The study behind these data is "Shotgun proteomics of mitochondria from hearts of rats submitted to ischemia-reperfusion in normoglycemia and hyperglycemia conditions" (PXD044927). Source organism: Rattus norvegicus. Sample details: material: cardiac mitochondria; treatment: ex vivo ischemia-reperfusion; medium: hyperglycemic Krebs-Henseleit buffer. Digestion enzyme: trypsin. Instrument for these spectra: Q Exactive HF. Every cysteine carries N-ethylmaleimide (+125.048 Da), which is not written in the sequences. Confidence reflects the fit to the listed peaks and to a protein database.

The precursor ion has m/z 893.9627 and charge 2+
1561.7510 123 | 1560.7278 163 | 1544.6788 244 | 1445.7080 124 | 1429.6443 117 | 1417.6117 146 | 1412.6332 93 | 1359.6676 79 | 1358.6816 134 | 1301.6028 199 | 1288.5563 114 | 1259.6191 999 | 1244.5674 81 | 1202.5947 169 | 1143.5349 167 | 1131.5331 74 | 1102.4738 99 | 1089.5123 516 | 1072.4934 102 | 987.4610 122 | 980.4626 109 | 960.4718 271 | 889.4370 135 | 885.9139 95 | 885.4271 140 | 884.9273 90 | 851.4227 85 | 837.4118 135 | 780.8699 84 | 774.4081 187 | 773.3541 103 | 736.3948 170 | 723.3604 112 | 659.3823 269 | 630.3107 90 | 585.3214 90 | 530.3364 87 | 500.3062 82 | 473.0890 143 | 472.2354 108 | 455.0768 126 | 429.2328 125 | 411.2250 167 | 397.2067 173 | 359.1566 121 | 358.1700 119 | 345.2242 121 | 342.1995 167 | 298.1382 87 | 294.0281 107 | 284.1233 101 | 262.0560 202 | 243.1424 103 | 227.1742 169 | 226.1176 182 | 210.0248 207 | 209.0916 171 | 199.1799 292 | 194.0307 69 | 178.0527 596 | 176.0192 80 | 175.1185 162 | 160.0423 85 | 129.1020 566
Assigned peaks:
y4+	530.3364
y5+ +E	659.3823
y6+ +D	774.4081
y7+ +D	889.4370
y8+ +A	960.4718
y9+ +E	1089.5123
y10+ +I	1202.5947
y11+ +G	1259.6191
y11++	630.3107
y12+ +V	1358.6816
y13+ +S	1445.7080
y13++	723.3604
y14+ +D	1560.7278
y14++	780.8699
y15++ +L	837.4118
b2+ +IL	227.1742
b3+ +D	342.1995
b4+ +S	429.2328
b6+ +VG	585.3214
y1-H2O+	129.1020
y2-H2O+	243.1424
y9-NH3+	1072.4934
b4-H2O+	411.2250
a2+	199.1799
internal DSVG	359.1566
Suggested sequence: ILDSVGIEADDERLNK
Estimated probability: 0.99
Modifications: none | Formula: C75H127N21O29 | Calculated mass: 1785.9109 Da | Mass error: -0.0 ppm | Bond coverage: 12 of 15 | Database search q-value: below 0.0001 | Order taken from the database: R13-K16